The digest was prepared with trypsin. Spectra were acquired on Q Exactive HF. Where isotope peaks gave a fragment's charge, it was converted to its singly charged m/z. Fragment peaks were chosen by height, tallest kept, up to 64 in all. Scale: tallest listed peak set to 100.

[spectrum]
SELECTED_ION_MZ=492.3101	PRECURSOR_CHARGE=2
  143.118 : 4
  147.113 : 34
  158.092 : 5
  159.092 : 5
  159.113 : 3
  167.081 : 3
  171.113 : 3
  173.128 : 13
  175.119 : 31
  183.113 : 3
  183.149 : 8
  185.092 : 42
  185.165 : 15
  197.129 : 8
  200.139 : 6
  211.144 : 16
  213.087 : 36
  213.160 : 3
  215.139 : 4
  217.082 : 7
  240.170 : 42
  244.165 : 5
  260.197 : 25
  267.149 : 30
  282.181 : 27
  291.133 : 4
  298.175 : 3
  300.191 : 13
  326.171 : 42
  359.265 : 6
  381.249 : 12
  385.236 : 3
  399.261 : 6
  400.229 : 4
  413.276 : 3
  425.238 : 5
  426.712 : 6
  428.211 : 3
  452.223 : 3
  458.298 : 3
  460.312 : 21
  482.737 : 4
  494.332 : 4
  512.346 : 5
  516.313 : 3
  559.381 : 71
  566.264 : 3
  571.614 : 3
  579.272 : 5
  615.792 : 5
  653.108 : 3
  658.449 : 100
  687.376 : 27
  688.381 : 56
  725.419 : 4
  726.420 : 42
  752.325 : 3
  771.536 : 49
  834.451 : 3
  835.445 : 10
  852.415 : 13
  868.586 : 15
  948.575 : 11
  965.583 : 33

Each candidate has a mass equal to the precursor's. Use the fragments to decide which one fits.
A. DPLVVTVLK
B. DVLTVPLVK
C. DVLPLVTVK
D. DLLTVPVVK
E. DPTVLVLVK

A.

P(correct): 99%
Fragment matches: y6 658.449 | y5 559.381 | y7 771.536 | a2 185.092 | b3 326.171 | b2 213.087 | y1 147.113 | int. VVT-18 282.181 | y2 260.197 | y4 460.312 | int. PL 211.144 | y8 868.586 | int. LV-28 185.165 | int. VVT 300.191 | int. PL-28 183.149 | y3 359.265 | int. VVTV 399.261 | b4 425.238 | int. LV 213.160 | int. LVVT 413.276 | a3 298.175